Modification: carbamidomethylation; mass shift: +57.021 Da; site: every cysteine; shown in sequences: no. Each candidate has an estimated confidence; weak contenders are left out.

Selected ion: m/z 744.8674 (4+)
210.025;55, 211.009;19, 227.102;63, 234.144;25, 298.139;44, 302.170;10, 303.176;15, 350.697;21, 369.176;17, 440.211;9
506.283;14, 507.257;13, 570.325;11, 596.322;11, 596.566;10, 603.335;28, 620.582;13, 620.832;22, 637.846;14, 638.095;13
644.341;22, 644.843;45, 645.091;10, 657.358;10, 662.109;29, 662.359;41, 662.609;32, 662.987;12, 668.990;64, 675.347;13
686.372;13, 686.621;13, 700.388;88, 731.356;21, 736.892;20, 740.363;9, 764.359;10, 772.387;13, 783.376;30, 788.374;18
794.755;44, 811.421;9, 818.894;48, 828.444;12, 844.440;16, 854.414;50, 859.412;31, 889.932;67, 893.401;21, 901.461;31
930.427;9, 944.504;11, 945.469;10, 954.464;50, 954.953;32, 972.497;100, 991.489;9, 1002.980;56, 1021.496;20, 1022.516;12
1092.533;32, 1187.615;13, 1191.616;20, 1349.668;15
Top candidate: LSDSKEALGAPEAAASEGTVAKEQECISK
Assignment confidence: confident
PTMs: only the fixed ones
Precursor mass error: +0.4 ppm
Intensity explained: 47%
From protein: Small subunit processome component 20 homolog (Utp20, Q5XG71)
Protein's organism: Mus musculus
Order not shown by the fragments: L1-A7, P11-E12, S16-E17, G18-V20, Q24-E25, C26-I27, S28-K29
Identified fragments:
y2 234.144
y4 507.257
y6 764.359
y7 893.401
y8 1021.496
y9 1092.533
y12 1349.668
y14++ 783.376
y15++ 818.894
y16++ 854.414
y17++ 889.932
y19++ 1002.980
y19+++ 668.990
b7 731.356
b8 844.440
b9 901.461
b10 972.497
b3-H2O 298.139
a10 944.504
precursor-H2O++++ 740.363
internal PE 227.102
internal APEA 369.176
internal PEAAA 440.211
y8 isotope 1022.516

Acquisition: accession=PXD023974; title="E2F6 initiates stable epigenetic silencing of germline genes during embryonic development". The sample was prepared from Mus musculus. Experimental condition: strain: E14TG2a embryonic stem cells; material: nuclear extract; genotype: 3xHA-E2F6 expressing; treatment: anti-HA immunoprecipitation. Acquired on Q Exactive Plus.